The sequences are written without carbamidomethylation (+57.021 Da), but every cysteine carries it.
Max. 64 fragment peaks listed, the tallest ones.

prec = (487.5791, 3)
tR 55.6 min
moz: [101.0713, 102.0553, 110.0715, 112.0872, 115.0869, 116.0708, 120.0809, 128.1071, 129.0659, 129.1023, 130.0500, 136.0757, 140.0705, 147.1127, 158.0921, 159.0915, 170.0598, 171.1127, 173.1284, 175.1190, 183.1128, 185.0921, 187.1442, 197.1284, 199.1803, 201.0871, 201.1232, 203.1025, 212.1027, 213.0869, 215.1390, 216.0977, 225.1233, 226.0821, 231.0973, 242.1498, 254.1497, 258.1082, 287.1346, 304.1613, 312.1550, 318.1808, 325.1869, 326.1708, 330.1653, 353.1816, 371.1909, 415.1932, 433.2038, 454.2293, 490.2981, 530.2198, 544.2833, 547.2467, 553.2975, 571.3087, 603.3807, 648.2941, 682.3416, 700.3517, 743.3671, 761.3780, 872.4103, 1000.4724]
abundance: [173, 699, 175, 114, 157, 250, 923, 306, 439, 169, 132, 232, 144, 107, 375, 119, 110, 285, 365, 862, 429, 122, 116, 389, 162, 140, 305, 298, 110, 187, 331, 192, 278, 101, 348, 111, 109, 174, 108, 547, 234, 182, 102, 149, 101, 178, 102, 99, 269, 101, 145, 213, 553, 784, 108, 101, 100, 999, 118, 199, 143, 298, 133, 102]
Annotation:
y(5) 648.2941
y(1) 175.1190
y(4) 547.2467
imm. E 102.0553
y(2) 304.1613
int GA 129.0659
b(2)-H2O 183.1128
int LT-H2O 197.1284
y(1)-NH3 158.0921
a(2) 173.1284
int TE 231.0973
int LT 215.1390
b(2) 201.1232
y(6) 761.3780
int TE-CO 203.1025
int LG 171.1127
y(3) 433.2038
b(3)-H2O 312.1550
y(4)-NH3 530.2198
b(7) 700.3517
int TN 216.0977
int TE-H2O 213.0869
int GAE 258.1082
int GA-CO 101.0713
y(6)-H2O 743.3671
int AE 201.0871
y(7)-H2O 872.4103
b(7)-H2O 682.3416
int LT-CO 187.1442
imm. R-NH3 112.0872
int LGA 242.1498
b(6)-H2O 553.2975
y(2)-NH3 287.1346
y(9)-H2O 1000.4724
int ELGA 371.1909
b(3) 330.1653
b(6) 571.3087
y(3)-H2O 415.1932
Top hit: VTELGAELTNEER
Conf.: very strong
Theoretical neutral mass: 1459.7155 Da | Intensity explained: 68% | Cleavages seen: 9 of 12 | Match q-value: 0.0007 | Measured neutral mass: 1459.715 Da | Order not shown by the fragments: V1-T2, L4-A6

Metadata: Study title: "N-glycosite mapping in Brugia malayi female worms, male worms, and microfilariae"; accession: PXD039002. This sample is of Brugia malayi origin. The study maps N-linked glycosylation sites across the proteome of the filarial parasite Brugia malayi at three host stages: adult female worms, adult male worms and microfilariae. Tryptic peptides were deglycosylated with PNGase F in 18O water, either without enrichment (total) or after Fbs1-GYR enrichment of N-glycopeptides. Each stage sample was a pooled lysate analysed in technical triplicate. Sample details: material: microfilariae; time: microfilariae; treatment: PNGase F deglycosylation in 18O water; extract: total tryptic peptides (no enrichment). Protein digestion was performed with trypsin. MS/MS on Q Exactive, fragmentation by HCD.